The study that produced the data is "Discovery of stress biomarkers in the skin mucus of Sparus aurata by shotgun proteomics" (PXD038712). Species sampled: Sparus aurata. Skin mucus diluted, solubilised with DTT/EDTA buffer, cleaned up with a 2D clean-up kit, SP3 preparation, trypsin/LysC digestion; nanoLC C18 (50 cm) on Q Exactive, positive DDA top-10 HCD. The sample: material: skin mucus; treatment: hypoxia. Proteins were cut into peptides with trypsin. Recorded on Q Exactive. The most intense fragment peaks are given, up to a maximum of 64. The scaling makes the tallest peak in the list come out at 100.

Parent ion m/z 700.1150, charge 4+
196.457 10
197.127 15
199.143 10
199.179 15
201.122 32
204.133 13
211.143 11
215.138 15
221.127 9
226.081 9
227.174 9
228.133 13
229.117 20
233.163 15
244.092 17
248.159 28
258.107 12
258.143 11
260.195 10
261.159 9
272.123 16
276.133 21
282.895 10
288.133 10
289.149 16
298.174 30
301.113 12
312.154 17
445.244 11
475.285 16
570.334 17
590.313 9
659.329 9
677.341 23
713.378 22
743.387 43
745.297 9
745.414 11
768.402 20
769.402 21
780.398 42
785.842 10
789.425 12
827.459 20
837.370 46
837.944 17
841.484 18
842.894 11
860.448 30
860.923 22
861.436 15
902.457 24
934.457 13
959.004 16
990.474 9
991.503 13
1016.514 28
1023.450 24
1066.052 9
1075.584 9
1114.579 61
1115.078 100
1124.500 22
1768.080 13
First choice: VAVGDQPVDIEHQIREMLMQFITK
Confidence in the match: highly likely, 90%
Modifications: none; Elemental formula: C123H201N33O37S2; Calculated monoisotopic mass: 2796.4303 Da; Mass error: +0.2 ppm; Share of listed intensity explained: 32%; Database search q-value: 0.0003; Source protein: Dynamin-2 (DNM2, A0A671YUL6); Position in protein: 143-166; Organism: Sparus aurata; Neutral mass: 2796.431 Da
Fragment assignments:
248.159  y2
837.944  y13 2+
902.457  y14 2+
959.004  y15 2+
1016.514  y16 2+
1066.052  y17 2+
1114.579  y18 2+
743.387  y18 3+
228.133  AVG internal
272.123  VGD internal
301.113  GDQ internal
312.154  PVD internal
1115.078  y18 2+ isotope